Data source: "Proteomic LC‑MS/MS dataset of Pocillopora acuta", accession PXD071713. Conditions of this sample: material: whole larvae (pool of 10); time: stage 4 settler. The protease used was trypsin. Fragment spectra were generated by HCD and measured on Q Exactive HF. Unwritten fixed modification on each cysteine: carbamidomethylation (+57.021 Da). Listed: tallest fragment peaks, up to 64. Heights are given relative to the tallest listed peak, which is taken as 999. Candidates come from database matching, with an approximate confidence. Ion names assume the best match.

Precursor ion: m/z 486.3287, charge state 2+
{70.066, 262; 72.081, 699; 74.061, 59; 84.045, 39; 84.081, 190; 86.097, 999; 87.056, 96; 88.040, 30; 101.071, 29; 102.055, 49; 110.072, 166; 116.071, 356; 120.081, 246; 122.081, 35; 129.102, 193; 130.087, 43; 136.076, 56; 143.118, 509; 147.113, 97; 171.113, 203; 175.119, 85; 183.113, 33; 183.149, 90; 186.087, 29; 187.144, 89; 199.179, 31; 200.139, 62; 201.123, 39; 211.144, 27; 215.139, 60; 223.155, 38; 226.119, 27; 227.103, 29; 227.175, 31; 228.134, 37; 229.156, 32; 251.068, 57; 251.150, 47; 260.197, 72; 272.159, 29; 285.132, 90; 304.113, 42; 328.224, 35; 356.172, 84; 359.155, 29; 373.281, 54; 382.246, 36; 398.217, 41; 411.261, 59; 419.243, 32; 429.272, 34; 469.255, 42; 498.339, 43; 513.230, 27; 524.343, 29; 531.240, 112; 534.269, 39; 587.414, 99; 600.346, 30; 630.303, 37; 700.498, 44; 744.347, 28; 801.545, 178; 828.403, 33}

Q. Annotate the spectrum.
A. 86.097 imm(L/I); 72.081 imm(V); 143.118 a2+; 171.113 b2+; 129.102 y1-H2O+; 84.081 imm(K-NH3); 801.545 y7+; 587.414 y5+; 147.113 y1+; 187.144 TL-CO internal; 260.197 y2+; 215.139 TL internal; 74.061 imm(T); 373.281 y3+; 700.498 y6+; 130.087 y1-NH3+; 201.123 VT internal; 328.224 LTI internal; 429.272 TLTI internal; 183.113 VT-H2O internal; 227.175 IL internal; 199.179 IL-CO internal; 272.159 b3+

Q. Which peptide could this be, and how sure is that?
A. AVTLTILLK
Confidence: almost certain

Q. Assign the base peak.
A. The ion imm(L/I) accounts for m/z 86.097: the immonium ion of leucine or isoleucine.

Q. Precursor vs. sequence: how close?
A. Calculated m/z 486.3286 implies an error of +0.2 ppm.

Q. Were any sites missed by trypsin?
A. There are none.

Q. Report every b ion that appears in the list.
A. b2 and b3.